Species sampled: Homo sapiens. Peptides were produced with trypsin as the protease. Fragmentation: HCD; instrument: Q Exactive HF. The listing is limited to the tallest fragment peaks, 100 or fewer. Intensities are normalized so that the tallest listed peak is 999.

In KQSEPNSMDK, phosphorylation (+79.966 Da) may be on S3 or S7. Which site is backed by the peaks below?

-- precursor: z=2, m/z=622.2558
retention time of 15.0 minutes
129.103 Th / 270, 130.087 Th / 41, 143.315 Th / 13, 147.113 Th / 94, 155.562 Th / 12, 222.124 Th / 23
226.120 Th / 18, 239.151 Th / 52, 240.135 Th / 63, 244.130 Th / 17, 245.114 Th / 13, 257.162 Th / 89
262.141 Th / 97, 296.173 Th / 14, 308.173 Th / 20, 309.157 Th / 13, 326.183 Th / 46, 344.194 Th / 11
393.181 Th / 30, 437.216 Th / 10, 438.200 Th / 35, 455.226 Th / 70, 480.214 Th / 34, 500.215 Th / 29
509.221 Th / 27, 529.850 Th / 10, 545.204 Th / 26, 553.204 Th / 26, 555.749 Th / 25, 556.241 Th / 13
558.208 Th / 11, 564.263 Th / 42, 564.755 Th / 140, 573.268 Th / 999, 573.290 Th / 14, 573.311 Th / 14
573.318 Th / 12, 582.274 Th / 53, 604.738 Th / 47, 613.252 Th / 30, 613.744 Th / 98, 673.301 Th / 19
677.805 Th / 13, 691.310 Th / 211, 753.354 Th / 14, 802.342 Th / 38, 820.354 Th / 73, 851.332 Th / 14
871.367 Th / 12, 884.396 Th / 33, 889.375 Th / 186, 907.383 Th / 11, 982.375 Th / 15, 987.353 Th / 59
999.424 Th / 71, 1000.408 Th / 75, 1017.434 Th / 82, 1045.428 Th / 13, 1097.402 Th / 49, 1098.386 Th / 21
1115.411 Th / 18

The evidence from y4 at 480.214, y6 at 691.310 and y7 at 820.354 fits S3 and not S7. The site turns out to be S3: KQS(+79.97)EPNSMDK.

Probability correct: 99%
Explained peaks: y1-H2O 129.10, y1-NH3 130.09, y1 147.11, b2-H2O 239.15, b2-NH3 240.14, y2-H2O 244.13, y2-NH3 245.11, b2 257.16, y2 262.14, b3-H3PO4 326.18, y3 393.18, b4-H3PO4 455.23, y4 480.21, b9-H3PO4 2+ 500.22, y9-H3PO4 2+ 509.22, int(PNSMD) 545.20, b4 553.20, y9 2+ 558.21, parent-H3PO4 2+ 573.27, parent-H2O 2+ 613.25, parent-NH3 2+ 613.74, y6-H2O 673.30, y6 691.31, b7-H3PO4 753.35, y7-H2O 802.34, y7 820.35, b7 851.33, b8-H3PO4 884.40, y8-H3PO4 889.38, b8 982.38, y8 987.35, b9-H3PO4 999.42, y9-H3PO4 1017.43, b9 1097.40, y9-NH3 1098.39, y9 1115.41